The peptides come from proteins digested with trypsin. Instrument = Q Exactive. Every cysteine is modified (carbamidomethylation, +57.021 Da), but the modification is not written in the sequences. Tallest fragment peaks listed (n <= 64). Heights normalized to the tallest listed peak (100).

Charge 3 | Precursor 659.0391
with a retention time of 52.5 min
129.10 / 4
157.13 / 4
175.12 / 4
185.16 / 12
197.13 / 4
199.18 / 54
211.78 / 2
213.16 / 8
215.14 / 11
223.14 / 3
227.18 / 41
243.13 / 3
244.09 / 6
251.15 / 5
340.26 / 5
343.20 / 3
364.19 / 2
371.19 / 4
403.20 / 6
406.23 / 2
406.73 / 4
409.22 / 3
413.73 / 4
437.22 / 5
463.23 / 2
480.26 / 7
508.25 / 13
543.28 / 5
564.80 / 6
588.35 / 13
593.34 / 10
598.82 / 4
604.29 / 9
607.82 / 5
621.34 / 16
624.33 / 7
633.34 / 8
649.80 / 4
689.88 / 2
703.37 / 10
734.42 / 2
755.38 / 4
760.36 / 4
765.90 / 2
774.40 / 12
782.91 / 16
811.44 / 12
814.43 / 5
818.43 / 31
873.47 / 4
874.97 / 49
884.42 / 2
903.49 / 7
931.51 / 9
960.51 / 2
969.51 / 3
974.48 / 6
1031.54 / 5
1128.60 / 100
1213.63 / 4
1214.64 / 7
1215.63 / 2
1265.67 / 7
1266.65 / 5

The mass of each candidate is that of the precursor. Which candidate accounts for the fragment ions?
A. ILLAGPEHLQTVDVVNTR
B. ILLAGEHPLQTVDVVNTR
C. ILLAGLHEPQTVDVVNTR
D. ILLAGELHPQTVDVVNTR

D, peptide ILLAGELHPQTVDVVNTR. b and y ions matched in the spectrum: 11 for A, 14 for B, 13 for C and 16 for D.

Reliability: confident, 99%
Fragment ions: 175.12 -> y1; 199.18 -> a2; 215.14 -> internal EL-CO; 227.18 -> b2; 243.13 -> internal EL; 251.15 -> internal LH; 340.26 -> b3; 371.19 -> internal LAGE; 437.22 -> internal GELH; 564.80 -> y10 2+; 588.35 -> y5; 624.33 -> y11-H2O 2+; 633.34 -> y11 2+; 689.88 -> y12 2+; 703.37 -> y6; 774.40 -> y14-NH3 2+; 782.91 -> y14 2+; 818.43 -> y15 2+; 874.97 -> y16 2+; 903.49 -> y8; 931.51 -> y17 2+; 1031.54 -> y9; 1128.60 -> y10; 1265.67 -> y11